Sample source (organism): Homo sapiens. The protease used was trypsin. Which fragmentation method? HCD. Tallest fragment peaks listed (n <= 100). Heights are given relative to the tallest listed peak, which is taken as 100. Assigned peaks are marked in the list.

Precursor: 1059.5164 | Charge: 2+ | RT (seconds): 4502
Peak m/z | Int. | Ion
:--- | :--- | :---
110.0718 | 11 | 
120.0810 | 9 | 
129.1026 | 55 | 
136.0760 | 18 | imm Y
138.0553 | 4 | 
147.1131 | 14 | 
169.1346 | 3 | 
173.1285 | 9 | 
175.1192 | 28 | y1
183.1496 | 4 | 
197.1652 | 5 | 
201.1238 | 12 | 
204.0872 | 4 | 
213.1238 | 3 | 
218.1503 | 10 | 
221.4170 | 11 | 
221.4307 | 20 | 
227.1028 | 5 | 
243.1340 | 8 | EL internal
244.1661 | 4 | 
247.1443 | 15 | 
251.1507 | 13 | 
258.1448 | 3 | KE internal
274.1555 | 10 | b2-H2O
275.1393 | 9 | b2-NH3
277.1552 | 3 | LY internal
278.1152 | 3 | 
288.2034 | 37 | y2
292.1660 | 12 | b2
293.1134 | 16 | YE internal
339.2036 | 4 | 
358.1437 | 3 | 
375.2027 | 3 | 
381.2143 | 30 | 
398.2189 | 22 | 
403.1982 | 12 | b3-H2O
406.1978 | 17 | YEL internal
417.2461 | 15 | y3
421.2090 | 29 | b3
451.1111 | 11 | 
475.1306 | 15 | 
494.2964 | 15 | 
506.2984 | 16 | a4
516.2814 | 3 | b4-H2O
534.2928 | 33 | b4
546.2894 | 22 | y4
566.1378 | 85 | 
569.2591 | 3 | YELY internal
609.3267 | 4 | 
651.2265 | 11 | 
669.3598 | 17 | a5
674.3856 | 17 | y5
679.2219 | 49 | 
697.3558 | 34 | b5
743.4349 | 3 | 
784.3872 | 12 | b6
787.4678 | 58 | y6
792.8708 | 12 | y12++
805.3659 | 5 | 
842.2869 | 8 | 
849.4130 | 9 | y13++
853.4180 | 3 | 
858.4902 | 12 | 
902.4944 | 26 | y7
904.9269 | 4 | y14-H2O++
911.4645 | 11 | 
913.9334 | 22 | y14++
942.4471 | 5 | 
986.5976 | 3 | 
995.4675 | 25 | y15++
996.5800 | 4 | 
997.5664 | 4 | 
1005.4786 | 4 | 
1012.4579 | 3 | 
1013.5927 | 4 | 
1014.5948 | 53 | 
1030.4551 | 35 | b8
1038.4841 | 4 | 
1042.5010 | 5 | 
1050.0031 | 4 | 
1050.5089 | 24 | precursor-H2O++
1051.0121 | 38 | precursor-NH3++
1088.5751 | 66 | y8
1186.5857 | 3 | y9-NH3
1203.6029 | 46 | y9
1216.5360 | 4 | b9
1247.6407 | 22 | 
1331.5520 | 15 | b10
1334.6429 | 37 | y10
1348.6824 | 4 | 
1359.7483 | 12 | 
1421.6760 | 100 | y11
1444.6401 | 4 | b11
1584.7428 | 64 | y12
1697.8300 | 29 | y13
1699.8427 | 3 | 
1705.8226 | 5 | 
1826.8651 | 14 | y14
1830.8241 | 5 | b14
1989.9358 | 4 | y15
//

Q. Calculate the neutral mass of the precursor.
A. Mass (neutral) 2117.018 Da, computed as (m/z − 1.00728) × 2.

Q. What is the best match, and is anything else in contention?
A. KYELYSMDWDLKEELR (0.99)

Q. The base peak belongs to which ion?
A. m/z 1421.6760 represents y11, namely the last 11 residues (SMDWDLKEELR), charge 1+.

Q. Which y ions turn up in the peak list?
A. y1, y2, y3, y4, y5, y6, y7, y8, y9, y10, y11, y12, y13, y14 and y15.

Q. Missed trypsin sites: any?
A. Missed cleavage count: 2; located after K1 and K12.

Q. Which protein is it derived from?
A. Vacuolar protein sorting-associated protein 16 homolog (VPS16, Q9H269), residues 19 to 34.